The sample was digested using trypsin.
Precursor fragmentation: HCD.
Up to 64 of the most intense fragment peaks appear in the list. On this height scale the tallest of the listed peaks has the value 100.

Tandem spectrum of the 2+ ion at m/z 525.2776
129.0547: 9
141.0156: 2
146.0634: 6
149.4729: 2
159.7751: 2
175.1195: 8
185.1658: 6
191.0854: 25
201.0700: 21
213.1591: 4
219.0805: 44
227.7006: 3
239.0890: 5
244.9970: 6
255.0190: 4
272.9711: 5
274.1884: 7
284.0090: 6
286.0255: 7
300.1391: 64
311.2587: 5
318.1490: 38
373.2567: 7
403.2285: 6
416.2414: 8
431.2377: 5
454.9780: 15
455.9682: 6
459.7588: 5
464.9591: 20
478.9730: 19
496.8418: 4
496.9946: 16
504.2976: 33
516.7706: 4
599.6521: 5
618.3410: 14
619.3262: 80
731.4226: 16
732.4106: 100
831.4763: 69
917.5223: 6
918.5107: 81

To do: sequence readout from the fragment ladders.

Precursor m/z 525.2776, charge 2+, neutral mass 1048.541 Da.

y series, reading in from the C-terminus, initial value water plus a proton (19.018):
y1 175.1195: +156.1017 = R
y2 274.1884: +99.0689 = V
y3 373.2567: +99.0683 = V
y4 504.2976: +131.0409 = M
y5 619.3262: +115.0286 = tentatively D
y6 732.4106: +113.0844 = L/I
y7 831.4763: +99.0657 = V
y8 918.5107: +87.0344 = S
Difference between MH+ and the last y ion: 131.04 = M

Beginning at a proton (1.007), read the b ions from the N-terminus:
b2 219.0805: +218.0732 = a gap that may be A + M(+15.99), or M + S (this step gives no order)
b3 318.1490: +99.0685 = V
b4 431.2377: +113.0887 = L/I

These singly charged ions give only part of the sequence: MSVL[115.0286 Da]MVVR. L = Leu or Ile.

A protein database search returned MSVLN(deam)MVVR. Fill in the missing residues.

115.0286: N(deam), 115.027 by calculation
The whole peptide comes to 1048.541 Da, against 1048.541 measured.

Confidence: 99%
Peak annotations: 175.1195: y1, 274.1884: y2, 373.2567: y3, 504.2976: y4, 619.3262: y5, 732.4106: y6, 831.4763: y7, 416.2414: y7^2+, 918.5107: y8, 459.7588: y8^2+, 219.0805: b2, 318.1490: b3, 431.2377: b4, 201.0700: b2-H2O, 300.1391: b3-H2O, 191.0854: a2, 516.7706: p-NH3^2+, 185.1658: internal VL-CO, 213.1591: internal VL